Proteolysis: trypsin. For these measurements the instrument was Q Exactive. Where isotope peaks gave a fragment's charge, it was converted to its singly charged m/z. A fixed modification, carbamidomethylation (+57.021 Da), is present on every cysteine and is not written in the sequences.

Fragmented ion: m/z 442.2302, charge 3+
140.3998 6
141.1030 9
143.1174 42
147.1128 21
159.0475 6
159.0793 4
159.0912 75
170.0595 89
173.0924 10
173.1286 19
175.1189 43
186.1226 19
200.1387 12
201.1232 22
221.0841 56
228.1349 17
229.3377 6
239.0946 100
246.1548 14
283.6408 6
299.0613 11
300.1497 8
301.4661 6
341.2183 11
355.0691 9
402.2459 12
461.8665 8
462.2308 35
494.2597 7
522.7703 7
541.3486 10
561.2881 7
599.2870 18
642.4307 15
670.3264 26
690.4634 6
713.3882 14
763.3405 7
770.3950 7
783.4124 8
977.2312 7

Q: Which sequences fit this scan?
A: WQNLLAHSEAR
Conf.: confident, 99%
Also possible: none in contention

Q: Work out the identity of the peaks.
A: {"159.0912": "imm W", "175.1189": "y1", "246.1548": "y2", "300.1497": "y5++", "341.2183": "int NLL", "462.2308": "y4", "561.2881": "y10-NH3++", "599.2870": "y5", "670.3264": "y6", "783.4124": "y7"}

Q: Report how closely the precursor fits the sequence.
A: Error +0.3 ppm vs. calculated m/z 442.2301.